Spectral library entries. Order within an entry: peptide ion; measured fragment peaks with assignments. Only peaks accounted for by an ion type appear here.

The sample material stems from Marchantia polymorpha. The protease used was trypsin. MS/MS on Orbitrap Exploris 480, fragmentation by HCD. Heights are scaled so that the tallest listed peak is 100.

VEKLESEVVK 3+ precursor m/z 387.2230
'129.10','100' = y1-H2O;
'147.11','53' = y1;
'130.09','36' = y1-NH3;
'803.45','35' = y7;
'246.18','20' = y2;
'690.36','17' = y6;
'561.32','16' = y5;
'201.12','11' = a2;
'521.79','11' = y9-H2O 2+;
'316.15','8' = int SEV;
'345.25','8' = y3;
'466.28','8' = y8 2+;
'672.36','6' = y6-H2O;
'445.19','5' = int ESEV
Conf.: confident, 99%

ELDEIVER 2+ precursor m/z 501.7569
'760.38','100' = y6;
'215.14','81' = a2;
'516.31','74' = y4;
'403.23','69' = y3;
'175.12','52' = y1;
'304.16','38' = y2;
'645.36','38' = y5;
'225.12','36' = b2-H2O;
'340.15','27' = b3-H2O;
'627.35','17' = y5-H2O;
'358.16','16' = b3;
'287.13','9' = y2-NH3;
'873.47','8' = y7
Conf.: confident, 99%

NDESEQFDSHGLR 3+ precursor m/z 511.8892
'831.41','100' = y7;
'471.72','84' = y8-NH3 2+;
'684.34','84' = y6;
'569.31','80' = y5;
'345.22','64' = y3;
'230.08','51' = b2;
'959.47','44' = y8;
'217.08','43' = int ES;
'471.23','40' = y8-H2O 2+;
'175.12','39' = y1;
'202.08','39' = a2;
'482.28','37' = y4;
'285.16','35' = y5 2+;
'416.21','33' = y7 2+;
'120.08','33' = immonium F;
'535.75','31' = y9-H2O 2+;
'189.09','28' = int ES-CO;
'588.27','27' = y10 2+;
'942.44','26' = y8-NH3;
'199.07','25' = int ES-H2O;
'213.05','22' = b2-NH3;
'241.64','22' = y4 2+;
'342.67','19' = y6 2+;
'240.10','17' = int EQ-H2O;
'245.08','15' = int DE;
'345.14','15' = int SEQ;
'480.24','15' = y8 2+;
'359.12','13' = b3;
'158.09','12' = y1-NH3;
'544.76','12' = y9 2+;
'342.09','11' = b3-NH3;
'1088.51','10' = y9;
'258.11','9' = int EQ;
'288.20','9' = y2;
'643.79','9' = y11-H2O 2+
Conf.: confident, 99%

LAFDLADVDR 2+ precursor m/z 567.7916
'120.08','100' = immonium F;
'950.46','64' = y8;
'803.39','58' = y7;
'157.13','53' = a2;
'688.36','49' = y6;
'575.28','48' = y5;
'185.13','40' = b2;
'175.12','39' = y1;
'1021.50','27' = y9;
'389.21','25' = y3;
'504.24','21' = y4;
'263.10','17' = int FD;
'334.14','12' = int AFD;
'201.12','11' = int DL-CO;
'235.11','10' = int FD-CO;
'376.19','7' = int FDL;
'229.12','7' = int DL;
'286.14','6' = int ADV;
'447.22','6' = b4;
'300.15','6' = int DLA;
'487.21','4' = y4-NH3;
'332.20','4' = b3;
'290.15','3' = y2;
'273.12','3' = y2-NH3
Conf.: confident, 99%

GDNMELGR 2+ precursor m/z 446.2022
'345.22','100' = y3;
'474.27','90' = y4;
'175.12','75' = y1;
'605.31','50' = y5;
'232.14','49' = y2;
'719.35','31' = y6;
'702.32','25' = y6-NH3;
'173.06','24' = b2;
'456.26','24' = y4-H2O;
'145.06','22' = a2;
'158.09','21' = y1-NH3;
'215.11','20' = y2-NH3;
'287.10','18' = b3;
'269.09','8' = b3-H2O;
'328.20','7' = y3-NH3
Conf.: confident, 99%